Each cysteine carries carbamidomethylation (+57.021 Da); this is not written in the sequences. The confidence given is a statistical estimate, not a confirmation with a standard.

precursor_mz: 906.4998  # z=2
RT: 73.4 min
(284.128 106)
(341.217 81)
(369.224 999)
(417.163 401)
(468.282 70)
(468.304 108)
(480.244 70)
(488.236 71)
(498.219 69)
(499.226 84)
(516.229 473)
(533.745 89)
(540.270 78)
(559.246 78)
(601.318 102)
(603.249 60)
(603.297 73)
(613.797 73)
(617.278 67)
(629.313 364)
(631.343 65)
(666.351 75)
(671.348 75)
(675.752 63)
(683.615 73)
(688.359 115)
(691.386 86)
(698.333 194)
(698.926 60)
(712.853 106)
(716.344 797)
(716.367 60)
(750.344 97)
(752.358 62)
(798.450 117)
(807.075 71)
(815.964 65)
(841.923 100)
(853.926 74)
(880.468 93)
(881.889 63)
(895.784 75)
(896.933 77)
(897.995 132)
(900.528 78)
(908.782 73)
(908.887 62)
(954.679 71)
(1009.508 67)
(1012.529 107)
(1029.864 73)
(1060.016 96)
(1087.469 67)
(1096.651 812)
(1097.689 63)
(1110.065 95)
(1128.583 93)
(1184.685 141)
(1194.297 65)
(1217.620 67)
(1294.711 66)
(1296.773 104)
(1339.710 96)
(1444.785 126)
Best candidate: SEAEVLSPVVSVFVPPR [fairly confident, 90%]
Explained intensity: 51% | Source protein: Ig mu chain C region (A0A3Q1M032) | Location: 156-172 | Taxon: Bos taurus | Residues whose order the peaks leave open: S1-E4, P8-V9, V10-V14, P15-R17
Identified fragments: 369.224 [y3] | 417.163 [b4] | 488.236 [a5] | 498.219 [b5-H2O] | 516.229 [b5] | 601.318 [a6] | 629.313 [b6] | 698.333 [b7-H2O] | 716.344 [b7] | 900.528 [y8] | 1096.651 [y10] | 1296.773 [y12]

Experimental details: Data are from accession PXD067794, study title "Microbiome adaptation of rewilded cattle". Sample from Bos taurus. The study examines the gut microbiome of a herd of rewilded cattle foraging on forest plants, grasses and seaweeds, using metagenomics, metaproteomics and plant DNA sequencing. Faecal samples from one collection period were analysed by metaproteomics to see which forages are digested and how microbial functions look. Recorded for this sample: material: feces; setting: rewilded free-ranging herd, forest and coastal foraging; extract: microbial cell protein, in-gel tryptic digest. The proteins were cleaved with trypsin. These spectra were measured on timsTOF Pro.